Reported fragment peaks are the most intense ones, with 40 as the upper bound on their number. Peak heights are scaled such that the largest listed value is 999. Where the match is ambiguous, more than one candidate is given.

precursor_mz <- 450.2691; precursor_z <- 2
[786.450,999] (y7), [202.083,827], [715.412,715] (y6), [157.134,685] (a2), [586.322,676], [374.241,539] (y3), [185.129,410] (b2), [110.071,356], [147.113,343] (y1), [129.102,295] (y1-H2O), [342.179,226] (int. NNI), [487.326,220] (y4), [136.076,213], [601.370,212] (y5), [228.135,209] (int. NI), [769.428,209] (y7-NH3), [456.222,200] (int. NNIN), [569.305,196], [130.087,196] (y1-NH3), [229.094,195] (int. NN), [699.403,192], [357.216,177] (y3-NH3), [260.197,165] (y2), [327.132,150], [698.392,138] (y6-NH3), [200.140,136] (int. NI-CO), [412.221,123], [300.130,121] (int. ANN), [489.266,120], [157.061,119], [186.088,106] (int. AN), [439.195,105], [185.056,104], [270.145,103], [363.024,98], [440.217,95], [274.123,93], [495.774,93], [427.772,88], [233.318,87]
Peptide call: IANNINIK
Estimated confidence: more likely than not, 75%
Alternative assignments: LANNINLK (less likely, 20%)
The I/L forms fit the peaks equally well.
Measured neutral mass: 898.524 Da
Likely co-fragmented peptide: SNLPDNLK/2 at m/z 450.74, with b2 202.083, b4 412.221, y4 489.266, y5 586.322, y6 699.403

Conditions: Sample: Plasmodium berghei ANKA. The protease used was trypsin. The instrument used was Orbitrap Fusion Lumos.